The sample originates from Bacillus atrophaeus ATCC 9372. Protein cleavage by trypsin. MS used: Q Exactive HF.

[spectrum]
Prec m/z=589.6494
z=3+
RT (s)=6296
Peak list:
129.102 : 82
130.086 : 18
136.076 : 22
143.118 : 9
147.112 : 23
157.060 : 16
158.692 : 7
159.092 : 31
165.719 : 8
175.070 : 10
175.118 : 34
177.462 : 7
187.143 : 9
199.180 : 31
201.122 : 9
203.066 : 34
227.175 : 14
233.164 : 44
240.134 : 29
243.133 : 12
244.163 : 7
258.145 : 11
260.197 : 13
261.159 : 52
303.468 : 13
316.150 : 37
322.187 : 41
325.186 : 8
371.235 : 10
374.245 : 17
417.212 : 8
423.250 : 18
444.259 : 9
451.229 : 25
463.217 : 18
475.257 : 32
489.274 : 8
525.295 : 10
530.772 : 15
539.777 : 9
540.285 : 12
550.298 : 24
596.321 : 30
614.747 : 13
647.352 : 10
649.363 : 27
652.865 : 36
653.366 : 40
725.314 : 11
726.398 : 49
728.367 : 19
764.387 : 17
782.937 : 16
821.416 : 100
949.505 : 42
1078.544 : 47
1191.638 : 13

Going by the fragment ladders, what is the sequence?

Precursor: m/z 589.6494; charge: 3+; neutral mass: 1765.926 Da.

Beginning at water plus a proton (19.018), read the y ions from the C-terminus:
y1 175.118: +156.100 = R
y2 322.187: +147.069 = F
y3 451.229: +129.042 = E
y4 550.298: +99.069 = V
y5 649.363: +99.065 = V
y6 764.387: +115.024 = D
y7 821.416: +57.029 = G
y8 949.505: +128.089 = K
y9 1078.544: +129.039 = E
y10 1191.638: +113.094 = L/I
From the final y ion to the full peptide (MH+): 575.30 = a gap (residues unknown)

Stepping through the b ions from the N-terminus, beginning from a proton (1.007):
b2 203.066: +202.059 = tentatively A + M, or D + S, order unknown
b3 316.150: +113.084 = L/I
b4 463.217: +147.067 = F

Between the cleavages of b 463.217 and y 1191.638, by the precursor mass: 113.09 = L/I

Reading, N- to C-terminus: [202.059]LFLLEKGDVVEFR (unresolved stretches are given as masses). L = Leu or Ile.

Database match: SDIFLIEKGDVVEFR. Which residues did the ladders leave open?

The gap of 202.059 is SD, calculated 202.059.
The whole peptide comes to 1765.925 Da, against 1765.926 measured.

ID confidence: very high, 99%
Peak labels: 175.118 -> y1 | 322.187 -> y2 | 451.229 -> y3 | 550.298 -> y4 | 649.363 -> y5 | 325.186 -> y5++ | 764.387 -> y6 | 821.416 -> y7 | 949.505 -> y8 | 475.257 -> y8++ | 1078.544 -> y9 | 539.777 -> y9++ | 1191.638 -> y10 | 596.321 -> y10++ | 652.865 -> y11++ | 726.398 -> y12++ | 782.937 -> y13++ | 203.066 -> b2 | 316.150 -> b3 | 463.217 -> b4 | 530.772 -> y9-H2O++ | 175.070 -> a2 | 199.180 -> internal LI-CO | 227.175 -> internal LI | 233.164 -> internal IF-CO | 240.134 -> internal EK-H2O | 243.133 -> internal IE | 258.145 -> internal EK | 261.159 -> internal IF | 374.245 -> internal IFL | 653.366 -> y11++ iso1